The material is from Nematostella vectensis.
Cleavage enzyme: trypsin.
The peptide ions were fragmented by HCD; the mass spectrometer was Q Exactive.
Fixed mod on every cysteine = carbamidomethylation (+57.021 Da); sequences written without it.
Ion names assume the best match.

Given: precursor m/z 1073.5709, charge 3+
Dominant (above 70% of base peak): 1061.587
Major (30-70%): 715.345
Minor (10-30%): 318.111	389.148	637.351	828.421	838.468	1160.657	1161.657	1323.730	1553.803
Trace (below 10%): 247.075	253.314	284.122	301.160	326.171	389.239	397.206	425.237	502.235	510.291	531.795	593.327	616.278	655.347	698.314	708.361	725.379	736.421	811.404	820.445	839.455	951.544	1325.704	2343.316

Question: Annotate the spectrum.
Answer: {"y3": 389.239, "y5": 637.351, "y6": 736.421, "y9": 1061.587, "y10": 1160.657, "y11": 1323.730, "y13": 1553.803, "b2": 247.075, "b3": 318.111, "b4": 389.148, "b5": 502.235, "b6": 616.278, "b7": 715.345, "b8": 828.421, "b7-NH3": 698.314, "b8-NH3": 811.404, "PAD internal": 284.122, "VPE internal": 326.171, "LPAD internal": 397.206, "VPEV internal": 425.237, "PADIL internal": 510.291, "y10 iso1": 1161.657}

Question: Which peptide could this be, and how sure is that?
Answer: {"DMAALNVLPADILTNITEYVPEVVTFIEK": "99%"}

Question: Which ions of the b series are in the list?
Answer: b2, b3, b4, b5, b6, b7 and b8.

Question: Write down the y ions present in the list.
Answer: y3, y5, y6, y9, y10, y11 and y13.

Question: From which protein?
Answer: Cysteine--tRNA ligase, cytoplasmic (NEMVEDRAFT_v1g159064, A7RID2), residues 214 to 242.